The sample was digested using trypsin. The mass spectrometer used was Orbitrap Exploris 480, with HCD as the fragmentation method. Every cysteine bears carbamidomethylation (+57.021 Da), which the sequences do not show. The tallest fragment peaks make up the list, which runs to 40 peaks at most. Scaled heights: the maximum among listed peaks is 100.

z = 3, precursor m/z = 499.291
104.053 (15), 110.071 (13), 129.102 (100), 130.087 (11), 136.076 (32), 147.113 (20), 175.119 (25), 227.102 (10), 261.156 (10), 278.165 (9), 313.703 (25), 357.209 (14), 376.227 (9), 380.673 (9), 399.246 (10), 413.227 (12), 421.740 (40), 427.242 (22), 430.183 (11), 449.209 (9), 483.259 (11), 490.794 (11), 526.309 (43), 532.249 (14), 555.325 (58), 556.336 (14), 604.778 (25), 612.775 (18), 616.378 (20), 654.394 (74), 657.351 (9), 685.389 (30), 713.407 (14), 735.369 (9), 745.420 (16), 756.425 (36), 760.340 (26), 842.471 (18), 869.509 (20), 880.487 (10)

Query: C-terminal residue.
K, lysine.

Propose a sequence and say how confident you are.
ILRGDVPENLKNK 0.99

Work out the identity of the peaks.
129.102 y1-18
130.087 y1-17
147.113 y1
261.156 y2
278.165 b5^2
376.227 b7^2
413.227 y7-17^2
421.740 y7^2
555.325 b5
616.378 y5
654.394 b6
745.420 y6
842.471 y7
880.487 b8
Likely also present: NRGVVM[Oxidation]NPVDHPMGGGEGR (4+, m/z 499.49): y1 175.119, b4 427.242, b5 526.309, y6 532.249, y8 760.340